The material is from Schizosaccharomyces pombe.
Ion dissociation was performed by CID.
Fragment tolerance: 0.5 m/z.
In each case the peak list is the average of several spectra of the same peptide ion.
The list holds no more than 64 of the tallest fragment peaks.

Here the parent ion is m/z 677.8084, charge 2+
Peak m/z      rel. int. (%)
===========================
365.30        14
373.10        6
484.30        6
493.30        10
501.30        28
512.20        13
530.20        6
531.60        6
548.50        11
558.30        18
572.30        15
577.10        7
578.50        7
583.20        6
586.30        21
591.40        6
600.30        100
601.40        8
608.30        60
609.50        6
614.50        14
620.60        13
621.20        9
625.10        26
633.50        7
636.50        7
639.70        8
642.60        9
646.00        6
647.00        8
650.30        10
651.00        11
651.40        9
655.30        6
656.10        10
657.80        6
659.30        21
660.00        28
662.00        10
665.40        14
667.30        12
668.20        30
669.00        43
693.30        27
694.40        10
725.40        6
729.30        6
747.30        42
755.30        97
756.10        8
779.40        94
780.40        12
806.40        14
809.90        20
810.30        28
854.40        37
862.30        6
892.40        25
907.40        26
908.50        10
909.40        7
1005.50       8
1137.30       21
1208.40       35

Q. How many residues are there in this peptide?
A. A total of 11 residues.

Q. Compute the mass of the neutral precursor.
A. The neutral mass is 1353.602 Da, from (m/z − 1.00728) × 2.

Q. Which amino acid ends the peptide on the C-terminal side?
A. That is lysine (K).

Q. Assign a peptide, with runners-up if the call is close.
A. Q(pyro)M(ox)NQVFDQFAK [confident, 99%]

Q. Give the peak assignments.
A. 365.30 -> y(3), 493.30 -> y(4), 608.30 -> y(5), 755.30 -> y(6), 854.40 -> y(7), 373.10 -> b(3), 501.30 -> b(4), 600.30 -> b(5), 747.30 -> b(6), 862.30 -> b(7), 1137.30 -> b(9), 1208.40 -> b(10), 591.40 -> y(5)-NH3, 484.30 -> b(4)-NH3, 583.20 -> b(5)-NH3, 729.30 -> b(6)-H2O, 669.00 -> parent-H2O(2+), 601.40 -> b(5) isotope

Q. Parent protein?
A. Monothiol glutaredoxin-4 (grx4, O74790), residues 37 to 47.

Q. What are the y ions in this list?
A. y3, y4, y5, y6 and y7.

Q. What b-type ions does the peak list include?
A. b3, b4, b5, b6, b7, b9 and b10.